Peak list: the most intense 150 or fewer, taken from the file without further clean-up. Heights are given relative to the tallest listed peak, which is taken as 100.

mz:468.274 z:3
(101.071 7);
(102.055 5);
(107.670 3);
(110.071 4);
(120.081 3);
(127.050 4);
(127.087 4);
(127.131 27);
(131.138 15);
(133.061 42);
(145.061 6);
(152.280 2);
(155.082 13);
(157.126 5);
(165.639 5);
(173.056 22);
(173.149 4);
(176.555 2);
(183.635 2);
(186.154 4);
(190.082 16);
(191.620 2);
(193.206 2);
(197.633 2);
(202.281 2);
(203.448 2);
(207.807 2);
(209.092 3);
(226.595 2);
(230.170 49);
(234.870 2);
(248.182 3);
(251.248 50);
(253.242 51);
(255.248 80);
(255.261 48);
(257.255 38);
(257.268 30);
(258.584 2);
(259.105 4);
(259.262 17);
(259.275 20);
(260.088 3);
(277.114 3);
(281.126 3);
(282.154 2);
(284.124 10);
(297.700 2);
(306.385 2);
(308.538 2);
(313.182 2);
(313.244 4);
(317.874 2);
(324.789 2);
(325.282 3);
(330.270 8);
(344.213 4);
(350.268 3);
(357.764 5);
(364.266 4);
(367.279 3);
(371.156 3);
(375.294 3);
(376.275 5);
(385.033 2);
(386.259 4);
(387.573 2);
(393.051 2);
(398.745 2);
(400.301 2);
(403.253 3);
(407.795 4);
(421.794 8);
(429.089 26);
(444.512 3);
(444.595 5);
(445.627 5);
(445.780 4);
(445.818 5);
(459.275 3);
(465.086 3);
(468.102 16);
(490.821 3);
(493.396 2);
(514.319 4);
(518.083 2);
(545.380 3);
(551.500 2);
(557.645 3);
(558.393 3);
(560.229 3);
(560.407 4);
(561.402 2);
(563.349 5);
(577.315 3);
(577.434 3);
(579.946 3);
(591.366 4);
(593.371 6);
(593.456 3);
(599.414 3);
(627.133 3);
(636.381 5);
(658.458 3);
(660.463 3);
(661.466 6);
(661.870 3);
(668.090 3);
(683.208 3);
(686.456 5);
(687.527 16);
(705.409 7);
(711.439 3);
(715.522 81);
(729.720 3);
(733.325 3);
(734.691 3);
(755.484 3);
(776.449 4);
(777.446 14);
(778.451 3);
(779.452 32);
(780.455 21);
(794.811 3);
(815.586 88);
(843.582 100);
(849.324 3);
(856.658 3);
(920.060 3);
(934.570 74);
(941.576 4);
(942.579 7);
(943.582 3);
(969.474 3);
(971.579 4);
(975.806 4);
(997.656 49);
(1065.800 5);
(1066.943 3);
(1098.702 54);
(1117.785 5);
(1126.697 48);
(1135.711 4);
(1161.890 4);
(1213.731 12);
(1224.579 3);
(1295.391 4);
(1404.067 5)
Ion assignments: 101.071 [imm Q], 102.055 [imm E], 127.131 [reporter ion], 131.138 [reporter ion], 133.061 [y1], 173.056 [y2-17], 190.082 [y2], 230.170 [intact tag], 259.105 [y3-18], 260.088 [y3-17], 277.114 [y3], 284.124 [int PGE], 330.270 [a1], 371.156 [int PGES], 490.821 [b5-17^2], 560.229 [y6], 687.527 [a2], 715.522 [b2], 815.586 [a3], 843.582 [b3], 997.656 [b5], 1098.702 [a6], 1126.697 [b6], 1213.731 [b7]
Proposed peptides:
* K(+229.16)K(+229.16)QPGESGN, probability 0.80

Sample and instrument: Sample organism: Cyprinodon variegatus. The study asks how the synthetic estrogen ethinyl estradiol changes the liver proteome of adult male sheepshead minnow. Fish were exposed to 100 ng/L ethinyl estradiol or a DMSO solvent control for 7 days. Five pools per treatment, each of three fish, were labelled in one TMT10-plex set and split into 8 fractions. Experimental condition: run type: fraction series; material: liver; sex: male; TMT mix: 5 ethinyl estradiol 100 ng/L pools and 5 solvent control (DMSO) pools; time: 7 days exposure. Digestion enzyme: trypsin. Recorded on LTQ Orbitrap Elite.